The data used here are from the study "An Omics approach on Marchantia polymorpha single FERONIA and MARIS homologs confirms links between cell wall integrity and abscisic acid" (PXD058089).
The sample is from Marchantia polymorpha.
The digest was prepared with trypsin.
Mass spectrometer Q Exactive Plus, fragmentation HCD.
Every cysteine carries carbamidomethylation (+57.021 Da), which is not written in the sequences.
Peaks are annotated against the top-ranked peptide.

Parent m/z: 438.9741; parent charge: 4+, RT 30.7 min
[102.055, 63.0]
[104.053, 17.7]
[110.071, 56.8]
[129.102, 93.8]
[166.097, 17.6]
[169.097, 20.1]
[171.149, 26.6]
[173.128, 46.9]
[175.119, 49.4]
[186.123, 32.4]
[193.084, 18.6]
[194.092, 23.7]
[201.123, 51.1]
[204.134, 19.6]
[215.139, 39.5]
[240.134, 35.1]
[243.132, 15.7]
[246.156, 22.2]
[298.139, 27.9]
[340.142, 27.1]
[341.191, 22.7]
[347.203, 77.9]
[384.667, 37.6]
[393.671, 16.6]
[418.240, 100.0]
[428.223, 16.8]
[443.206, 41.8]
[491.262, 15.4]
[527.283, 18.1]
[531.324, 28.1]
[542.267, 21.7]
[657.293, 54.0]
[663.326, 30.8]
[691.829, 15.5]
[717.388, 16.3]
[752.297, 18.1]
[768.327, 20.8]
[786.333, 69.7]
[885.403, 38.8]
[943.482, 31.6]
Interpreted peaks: 129.102 y1-H2O+; 786.333 y7+; 102.055 imm E; 110.071 imm H; 657.293 y6+; 443.206 y8++; 215.139 a2+; 885.403 y8+; 384.667 y7-H2O++; 186.123 y2-H2O+; 663.326 b12++; 298.139 int PAE; 341.191 y3+; 542.267 y5+; 768.327 y7-H2O+; 204.134 y2+; 428.223 y4+; 393.671 y7++; 243.132 b2+; 691.829 y13++
Matches:
* LEKPAETVVEDNSHGK (high, 99%)
Chemical formula: C74H121N21O28
Precursor mass error: -1.0 ppm
Share of listed intensity explained: 53%
Backbone bonds with an ion: 9 of 15